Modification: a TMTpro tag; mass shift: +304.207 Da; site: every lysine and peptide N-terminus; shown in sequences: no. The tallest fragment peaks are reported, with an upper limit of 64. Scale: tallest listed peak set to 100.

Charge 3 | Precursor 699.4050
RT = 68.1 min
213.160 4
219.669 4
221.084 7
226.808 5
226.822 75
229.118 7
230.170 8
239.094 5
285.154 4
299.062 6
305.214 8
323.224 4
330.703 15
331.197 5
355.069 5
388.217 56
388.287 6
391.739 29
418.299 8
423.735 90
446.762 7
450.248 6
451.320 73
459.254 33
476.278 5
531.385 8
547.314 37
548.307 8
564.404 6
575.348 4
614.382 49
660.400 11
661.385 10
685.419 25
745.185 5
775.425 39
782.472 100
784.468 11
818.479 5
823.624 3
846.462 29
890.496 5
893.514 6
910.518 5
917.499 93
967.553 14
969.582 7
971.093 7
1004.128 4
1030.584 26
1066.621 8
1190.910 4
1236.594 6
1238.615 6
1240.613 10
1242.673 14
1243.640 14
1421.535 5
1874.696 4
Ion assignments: 213.16 int(IV); 229.12 int(LN[+0.9840]); 285.15 int(VGQ); 305.21 tag ion; 391.74 y4^2+; 451.32 y1; 459.25 b2-NH3; 476.28 b2; 547.31 b3; 614.38 y2; 660.40 b4; 685.42 y3; 775.43 b5; 782.47 y4; 846.46 b6; 917.50 b7; 967.55 y6; 1030.58 b8; 1066.62 y7
Call: NGALN[+0.9840]AAIVGQPAYK, 0.98
Modified residues: deamidation on N5
Mass error: +0.4 ppm
Intensity explained: 56%
Bonds covered: 12 of 14
Precursor neutral mass: 2095.193 Da

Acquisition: The enzyme used for digestion was trypsin. The mass spectrometer used for acquisition was Orbitrap Fusion Lumos.